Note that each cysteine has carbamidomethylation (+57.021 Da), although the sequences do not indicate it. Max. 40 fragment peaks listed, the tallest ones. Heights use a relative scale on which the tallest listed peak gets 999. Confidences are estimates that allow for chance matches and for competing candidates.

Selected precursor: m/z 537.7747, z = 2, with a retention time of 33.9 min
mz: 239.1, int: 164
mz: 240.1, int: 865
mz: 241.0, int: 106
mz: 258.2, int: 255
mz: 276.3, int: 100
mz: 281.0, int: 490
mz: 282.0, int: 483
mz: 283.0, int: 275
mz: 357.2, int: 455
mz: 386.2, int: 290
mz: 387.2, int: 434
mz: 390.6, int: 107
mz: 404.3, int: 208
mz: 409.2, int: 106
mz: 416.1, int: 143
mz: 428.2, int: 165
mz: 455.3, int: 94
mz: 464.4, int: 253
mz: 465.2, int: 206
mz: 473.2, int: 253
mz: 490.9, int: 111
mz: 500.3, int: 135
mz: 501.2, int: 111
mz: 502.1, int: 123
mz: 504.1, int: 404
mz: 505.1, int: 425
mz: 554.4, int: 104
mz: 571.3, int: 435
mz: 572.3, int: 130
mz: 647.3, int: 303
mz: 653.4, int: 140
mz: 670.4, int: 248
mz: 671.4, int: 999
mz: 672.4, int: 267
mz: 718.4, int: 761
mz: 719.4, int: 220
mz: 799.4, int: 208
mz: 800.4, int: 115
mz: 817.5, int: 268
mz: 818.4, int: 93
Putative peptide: [+42.0106]-SQVAKDQKE [very strong, 99%]
Modifications: acetylation on the N-terminus
Molecular formula: C44H75N13O18
Calculated mass: 1073.5353 Da
Mass error: -0.4 ppm
Share of listed intensity explained: 59%
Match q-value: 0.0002
Protein match: Small ribosomal subunit protein uS10 (rps20, O74893)
Residues: 2-10
Protein's organism: Schizosaccharomyces pombe
Order not fixed by the main ion series: K5-D6, K8-E9
Interpreted peaks: 671.4 (b6), 240.1 (b2-H2O), 718.4 (y6), 357.2 (b3), 387.2 (y3-NH3), 647.3 (y5), 386.2 (y3-H2O), 817.5 (y7), 672.4 (b6 M+1), 258.2 (b2 or y2-H2O), 473.2 (y8^2), 464.4 (b8^2 or y8-H2O^2), 719.4 (y6 M+1), 404.3 (y3), 799.4 (b7), 428.2 (b4), 653.4 (b6-H2O), 276.3 (y2), 818.4 (y7 M+1)

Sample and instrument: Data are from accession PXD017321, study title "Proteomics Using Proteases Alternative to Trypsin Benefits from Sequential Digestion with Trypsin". The sample was obtained from Schizosaccharomyces pombe OY26. Sample conditions: strain: oy26; material: whole cell lysate; extract: in-gel digest with GluC. Cleavage enzyme: Glu-C. Recorded with CID fragmentation (instrument: LTQ Orbitrap Elite). Low-resolution MS/MS; allow 0.5 m/z on fragment masses.